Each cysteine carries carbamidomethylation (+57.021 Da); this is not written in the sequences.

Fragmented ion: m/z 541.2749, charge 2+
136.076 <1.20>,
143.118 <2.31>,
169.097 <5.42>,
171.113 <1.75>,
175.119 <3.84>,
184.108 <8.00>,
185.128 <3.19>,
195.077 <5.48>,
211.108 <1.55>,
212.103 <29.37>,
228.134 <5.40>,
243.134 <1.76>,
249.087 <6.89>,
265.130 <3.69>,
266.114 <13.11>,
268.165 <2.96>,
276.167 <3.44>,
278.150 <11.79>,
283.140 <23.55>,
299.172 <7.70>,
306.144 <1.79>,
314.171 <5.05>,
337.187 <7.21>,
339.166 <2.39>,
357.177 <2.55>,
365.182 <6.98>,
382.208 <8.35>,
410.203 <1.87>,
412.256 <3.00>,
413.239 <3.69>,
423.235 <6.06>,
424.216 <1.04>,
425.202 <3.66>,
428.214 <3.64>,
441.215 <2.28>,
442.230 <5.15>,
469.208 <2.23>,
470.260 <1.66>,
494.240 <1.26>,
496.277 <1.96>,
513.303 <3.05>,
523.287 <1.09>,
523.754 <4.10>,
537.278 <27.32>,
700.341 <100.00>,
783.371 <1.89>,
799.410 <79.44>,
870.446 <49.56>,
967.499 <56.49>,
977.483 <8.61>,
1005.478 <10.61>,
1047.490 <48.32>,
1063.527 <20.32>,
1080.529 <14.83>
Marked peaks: y1 +R (175.119), y2 +T (276.167), y3 +F (423.235), y4 +N (537.278), y5 +Y (700.341), y6 +V (799.410), y7 +A (870.446), y8 +P (967.499), b2 +NP (212.103), b3 +A (283.140), b4 +V (382.208), b2-NH3 (195.077), b3-H2O (265.130), b3-NH3 (266.114), b4-NH3 (365.182), a2 (184.108), int. AV-CO (143.118), int. PA (169.097), int. AV (171.113), int. PAV (268.165), imm Y (136.076)
Candidates:
  NPAVYNFTR (0.99)
Modified residues: none; Formula: C49H72N14O14; Cleavages seen: 8 of 8; Organism: Mus musculus; Neutral mass: 1080.535 Da

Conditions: Source organism: Mus musculus. Sample details: material: CD4+ effector T cells; extract: Strep-Tactin affinity purification of PD-1 complexes. Digest: trypsin. The mass spectrometer used for acquisition was Orbitrap Fusion Lumos. The peak lists were processed by MaxQuant, which moves fragments of known charge to their 1+ m/z.